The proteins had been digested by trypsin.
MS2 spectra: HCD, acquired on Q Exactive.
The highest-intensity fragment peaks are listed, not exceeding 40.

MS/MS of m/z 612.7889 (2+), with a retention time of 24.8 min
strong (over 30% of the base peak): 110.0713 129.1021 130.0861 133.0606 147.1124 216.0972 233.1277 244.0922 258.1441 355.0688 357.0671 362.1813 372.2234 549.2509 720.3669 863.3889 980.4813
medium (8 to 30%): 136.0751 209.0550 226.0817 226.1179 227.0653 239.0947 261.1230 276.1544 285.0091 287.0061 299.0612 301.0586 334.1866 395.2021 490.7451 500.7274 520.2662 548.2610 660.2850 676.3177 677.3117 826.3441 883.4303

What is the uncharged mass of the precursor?
1223.563 Da, which is the difference m/z − 1.00728 multiplied by 2.

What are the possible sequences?
1. [Gln->pyro-Glu]-QIHWQSGEEK	very high, 99%

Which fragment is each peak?
147.1124 (y(1) +K), 276.1544 (y(2) +E), 549.2509 (y(5) +SGE), 677.3117 (y(6) +Q), 863.3889 (y(7) +W), 500.7274 (y(8)^2 +H), 362.1813 (b(3) +[Gln->pyro-Glu]-QIH), 548.2610 (b(4) +W), 676.3177 (b(5) +Q), 129.1021 (y(1)-H2O), 130.0861 (y(1)-NH3), 258.1441 (y(2)-H2O), 660.2850 (y(6)-NH3), 334.1866 (a(3)), 520.2662 (a(4)), 110.0713 (H immonium)

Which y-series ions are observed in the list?
y1, y2, y5, y6, y7 and y8.

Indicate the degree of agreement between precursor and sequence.
The computed m/z is 612.7858; the error is therefore +5.0 ppm.